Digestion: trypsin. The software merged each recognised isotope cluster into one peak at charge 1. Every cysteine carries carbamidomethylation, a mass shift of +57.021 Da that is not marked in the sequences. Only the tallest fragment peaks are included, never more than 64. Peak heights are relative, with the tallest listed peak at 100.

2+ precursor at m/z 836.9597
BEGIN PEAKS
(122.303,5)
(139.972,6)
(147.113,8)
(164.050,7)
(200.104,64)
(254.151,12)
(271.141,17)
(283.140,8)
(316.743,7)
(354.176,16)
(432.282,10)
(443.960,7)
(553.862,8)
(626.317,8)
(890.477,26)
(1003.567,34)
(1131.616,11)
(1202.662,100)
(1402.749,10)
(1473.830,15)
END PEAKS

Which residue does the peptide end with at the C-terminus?
Residue: lysine (K).

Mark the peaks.
y1: 147.11
y4: 432.28
y8: 890.48
y9: 1003.57
y10: 1131.62
y11: 1202.66
y14: 1473.83
b2: 200.10
b3: 271.14
b4-H2O: 354.18

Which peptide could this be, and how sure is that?
AQATVAQLTEEVATLK (confident)

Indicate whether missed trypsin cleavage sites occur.
No site was missed.

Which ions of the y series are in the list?
y1, y4, y8, y9, y10, y11 and y14.

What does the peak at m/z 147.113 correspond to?
m/z 147.113 is y1: the last residue (K), charge 1+.

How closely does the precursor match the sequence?
Theoretical m/z 836.9594; mass error +0.3 ppm.